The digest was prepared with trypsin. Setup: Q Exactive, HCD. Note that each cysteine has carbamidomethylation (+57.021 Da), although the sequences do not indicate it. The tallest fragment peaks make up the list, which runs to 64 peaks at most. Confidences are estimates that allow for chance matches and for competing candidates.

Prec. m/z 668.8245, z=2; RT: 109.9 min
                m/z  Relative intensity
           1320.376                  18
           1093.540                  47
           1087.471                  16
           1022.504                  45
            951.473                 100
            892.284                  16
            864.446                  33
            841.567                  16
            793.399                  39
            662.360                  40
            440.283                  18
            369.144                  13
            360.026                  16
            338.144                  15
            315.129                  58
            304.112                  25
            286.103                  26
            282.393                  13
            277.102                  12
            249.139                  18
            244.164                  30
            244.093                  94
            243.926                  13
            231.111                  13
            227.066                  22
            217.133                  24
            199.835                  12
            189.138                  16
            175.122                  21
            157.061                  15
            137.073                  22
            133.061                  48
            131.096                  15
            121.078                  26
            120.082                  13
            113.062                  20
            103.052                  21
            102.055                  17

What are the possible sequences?
DQAASAMGIYGPR - 0.90

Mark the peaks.
951.473 = y9 | 244.093 = b2 | 315.129 = b3 | 1093.540 = y11 | 1022.504 = y10 | 662.360 = y6 | 793.399 = y7 | 864.446 = y8 | 227.066 = b2-NH3 | 175.122 = y1 | 369.144 = b4-NH3

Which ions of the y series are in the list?
y1, y6, y7, y8, y9, y10 and y11.

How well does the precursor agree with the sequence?
The calculated m/z is 668.8193, so the error is +7.7 ppm.